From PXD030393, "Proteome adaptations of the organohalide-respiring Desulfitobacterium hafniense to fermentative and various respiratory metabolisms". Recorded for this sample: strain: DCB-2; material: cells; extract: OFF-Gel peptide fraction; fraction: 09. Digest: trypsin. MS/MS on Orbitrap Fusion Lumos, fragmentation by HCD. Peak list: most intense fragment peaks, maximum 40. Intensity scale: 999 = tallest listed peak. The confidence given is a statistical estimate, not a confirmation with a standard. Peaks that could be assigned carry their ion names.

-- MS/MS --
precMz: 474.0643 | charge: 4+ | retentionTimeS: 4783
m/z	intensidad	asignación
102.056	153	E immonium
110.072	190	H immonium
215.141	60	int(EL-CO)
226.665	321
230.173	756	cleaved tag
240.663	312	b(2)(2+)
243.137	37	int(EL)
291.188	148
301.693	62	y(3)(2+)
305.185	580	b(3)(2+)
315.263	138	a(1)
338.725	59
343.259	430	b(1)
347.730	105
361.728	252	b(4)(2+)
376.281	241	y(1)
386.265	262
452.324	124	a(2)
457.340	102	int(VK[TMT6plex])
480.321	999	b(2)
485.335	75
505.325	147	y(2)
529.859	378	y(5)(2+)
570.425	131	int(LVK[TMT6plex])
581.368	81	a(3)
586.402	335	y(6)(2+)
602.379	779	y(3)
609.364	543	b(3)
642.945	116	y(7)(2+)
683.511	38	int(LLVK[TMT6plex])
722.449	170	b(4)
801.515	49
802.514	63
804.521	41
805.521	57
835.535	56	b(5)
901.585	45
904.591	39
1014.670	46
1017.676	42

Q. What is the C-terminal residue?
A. It is lysine (K).

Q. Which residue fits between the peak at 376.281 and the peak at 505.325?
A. A gap of 129.044 fits glutamate (E), residue mass 129.043.

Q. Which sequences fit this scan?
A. [TMT6plex]-LHELLVK[TMT6plex]PEK[TMT6plex] [99%]

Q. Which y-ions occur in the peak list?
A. y1, y2, y3, y5, y6 and y7.

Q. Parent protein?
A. Polyprenyl synthetase (Dhaf_3361, B8G2M9), residues 253 to 262.